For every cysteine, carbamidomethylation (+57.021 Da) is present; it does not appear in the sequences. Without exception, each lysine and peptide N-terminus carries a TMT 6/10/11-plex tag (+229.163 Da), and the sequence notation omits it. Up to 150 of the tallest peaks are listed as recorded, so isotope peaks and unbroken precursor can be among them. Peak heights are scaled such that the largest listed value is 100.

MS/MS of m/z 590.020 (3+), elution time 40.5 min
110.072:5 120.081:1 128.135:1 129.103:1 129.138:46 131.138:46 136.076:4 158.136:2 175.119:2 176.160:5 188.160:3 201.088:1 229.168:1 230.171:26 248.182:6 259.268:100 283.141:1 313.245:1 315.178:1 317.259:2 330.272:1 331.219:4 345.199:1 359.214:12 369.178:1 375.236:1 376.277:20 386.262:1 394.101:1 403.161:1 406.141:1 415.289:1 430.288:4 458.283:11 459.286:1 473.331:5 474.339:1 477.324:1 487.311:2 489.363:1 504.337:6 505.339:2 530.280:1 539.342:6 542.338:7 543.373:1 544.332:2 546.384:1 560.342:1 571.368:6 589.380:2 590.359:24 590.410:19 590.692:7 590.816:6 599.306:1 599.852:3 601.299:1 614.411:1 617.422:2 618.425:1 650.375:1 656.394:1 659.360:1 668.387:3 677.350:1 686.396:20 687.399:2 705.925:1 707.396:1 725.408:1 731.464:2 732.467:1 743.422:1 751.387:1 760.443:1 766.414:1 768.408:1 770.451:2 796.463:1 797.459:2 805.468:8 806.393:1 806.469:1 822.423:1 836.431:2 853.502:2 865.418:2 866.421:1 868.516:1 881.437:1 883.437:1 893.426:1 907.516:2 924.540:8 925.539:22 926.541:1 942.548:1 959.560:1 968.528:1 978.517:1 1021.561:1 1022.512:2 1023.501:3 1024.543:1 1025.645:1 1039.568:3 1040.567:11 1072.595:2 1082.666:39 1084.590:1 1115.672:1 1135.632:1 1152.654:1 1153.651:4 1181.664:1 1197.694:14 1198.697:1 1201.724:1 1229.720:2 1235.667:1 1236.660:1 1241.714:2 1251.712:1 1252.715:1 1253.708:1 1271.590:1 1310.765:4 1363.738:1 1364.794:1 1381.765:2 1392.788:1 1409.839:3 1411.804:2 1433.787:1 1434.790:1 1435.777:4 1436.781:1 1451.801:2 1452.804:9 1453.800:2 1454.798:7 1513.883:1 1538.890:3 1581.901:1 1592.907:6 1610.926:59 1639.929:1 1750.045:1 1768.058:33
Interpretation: EVIDGKEYK
ID confidence: 99%
Modifications: only the fixed ones
Calculated mass: 1767.0387 Da
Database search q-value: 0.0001
Taxon: Bacillus subtilis
Precursor neutral mass: 1767.038 Da
Stretches of unproven order: none
Fragment matches: 131.138 (tag reporter), 129.138 (tag reporter), 1082.666 (y5), 1768.058 (parent), 230.171 (tag ion), 376.277 (y1), 686.396 (b4), 1197.694 (y6), 359.214 (b1), 458.283 (b2), 571.368 (b3), 539.342 (y2), 331.219 (a1), 430.288 (a2), 136.076 (immonium Y), 668.387 (y3), 1409.839 (y8), 1229.720 (b7), 687.399 (b4 iso1), 544.332 (internal GKE), 1201.724 (a7), 543.373 (a3), 725.408 (b5-18), 1392.788 (b8), 1025.645 (y4), 707.396 (internal GKEY), 128.135 (tag reporter), 1198.697 (y6 iso1), 659.360 (internal DGKE), 1364.794 (a8), 743.422 (b5), 650.375 (y3-18), 459.286 (b2 iso1)

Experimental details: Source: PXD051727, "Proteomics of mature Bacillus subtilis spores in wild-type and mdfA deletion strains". This one is from Bacillus subtilis PY79. Sample details: strain: PY79; material: mature spores; extract: high pH reversed-phase peptide fraction; fraction: 3. Proteolytic enzyme: trypsin. These spectra were measured on Orbitrap Fusion.